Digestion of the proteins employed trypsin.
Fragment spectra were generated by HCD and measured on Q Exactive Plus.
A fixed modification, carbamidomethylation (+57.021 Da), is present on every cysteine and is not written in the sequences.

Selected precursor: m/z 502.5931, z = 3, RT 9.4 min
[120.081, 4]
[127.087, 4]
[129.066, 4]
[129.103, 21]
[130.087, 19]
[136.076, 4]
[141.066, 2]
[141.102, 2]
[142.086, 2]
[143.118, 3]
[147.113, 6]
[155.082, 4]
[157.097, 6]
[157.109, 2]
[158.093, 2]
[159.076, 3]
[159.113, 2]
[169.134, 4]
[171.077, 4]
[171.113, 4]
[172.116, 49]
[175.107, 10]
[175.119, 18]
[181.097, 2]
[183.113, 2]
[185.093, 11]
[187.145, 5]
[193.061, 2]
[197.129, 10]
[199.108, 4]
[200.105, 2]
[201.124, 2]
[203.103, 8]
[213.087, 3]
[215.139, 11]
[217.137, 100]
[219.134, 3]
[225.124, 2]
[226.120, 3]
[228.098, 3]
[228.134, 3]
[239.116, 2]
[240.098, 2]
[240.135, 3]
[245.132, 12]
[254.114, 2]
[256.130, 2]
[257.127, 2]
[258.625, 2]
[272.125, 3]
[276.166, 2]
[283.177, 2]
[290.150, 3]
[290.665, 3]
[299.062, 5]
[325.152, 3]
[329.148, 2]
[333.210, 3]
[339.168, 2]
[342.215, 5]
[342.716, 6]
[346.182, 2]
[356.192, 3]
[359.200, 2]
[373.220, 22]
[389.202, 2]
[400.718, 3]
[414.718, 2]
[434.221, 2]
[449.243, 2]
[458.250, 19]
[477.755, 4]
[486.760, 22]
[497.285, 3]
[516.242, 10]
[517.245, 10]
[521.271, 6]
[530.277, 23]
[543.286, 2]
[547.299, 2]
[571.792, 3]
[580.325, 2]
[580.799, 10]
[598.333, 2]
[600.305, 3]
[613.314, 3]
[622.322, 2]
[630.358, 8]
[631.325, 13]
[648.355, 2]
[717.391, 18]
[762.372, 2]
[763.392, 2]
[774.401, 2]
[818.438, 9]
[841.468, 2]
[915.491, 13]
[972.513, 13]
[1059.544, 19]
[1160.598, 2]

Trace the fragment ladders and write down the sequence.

For the precursor at m/z 502.5931 in charge state 3+, the neutral mass is 1504.757 Da.

y series, reading in from the C-terminus, initial value water plus a proton (19.018):
y1 175.119: +156.101 = R
y2 276.166: +101.047 = T
y3 373.220: +97.054 = P
y5 630.358: +257.138 = tentatively E + K, or R + T, order unknown
y6 717.391: +87.033 = S
y7 818.438: +101.047 = T
y8 915.491: +97.053 = P
y9 972.513: +57.022 = G
y10 1059.544: +87.031 = S
y11 1160.598: +101.054 = T
Final y -> MH+: 345.17 = unidentified residues

The b series is read from the N-terminus and starts from a proton (1.007):
b2 245.132: +244.125 = tentatively F + P, or L/I + M, order unknown
b3 346.182: +101.050 = T

These singly charged ions give only part of the sequence: {244.125}TTSGPTS{257.138}PTR.

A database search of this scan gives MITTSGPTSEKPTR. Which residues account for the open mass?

244.125 Da is MI, whose residues add up to 244.125.
257.138 Da is EK, whose residues add up to 257.138.
The whole peptide comes to 1504.756 Da, against 1504.757 measured.

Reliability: high, 99%
Peak assignments: internal GP-CO = 127.087, internal GP = 155.082, y1-H2O = 157.109, y1-NH3 = 158.093, internal PT-CO = 171.113, internal TT-CO = 175.107, y1 = 175.119, internal PT-H2O = 181.097, internal TT-H2O = 185.093, internal IT-CO = 187.145, internal IT-H2O = 197.129, internal PT = 199.108, internal TT = 203.103, internal IT = 215.139, a2 = 217.137, b2 = 245.132, internal GPT = 256.130, y2 = 276.166, b3 = 346.182, y3-NH3 = 356.192, y6++ = 359.200, y3 = 373.220, y7-H2O++ = 400.718, y8-H2O++ = 449.243, y8++ = 458.250, y9-H2O++ = 477.755, y9++ = 486.760, y10-H2O++ = 521.271, y10++ = 530.277, y11-H2O++ = 571.792, y11++ = 580.799, y12-H2O++ = 622.322, y5 = 630.358, y12++ = 631.325, y6 = 717.391, y7 = 818.438, y8 = 915.491, y9 = 972.513, y10 = 1059.544, y11 = 1160.598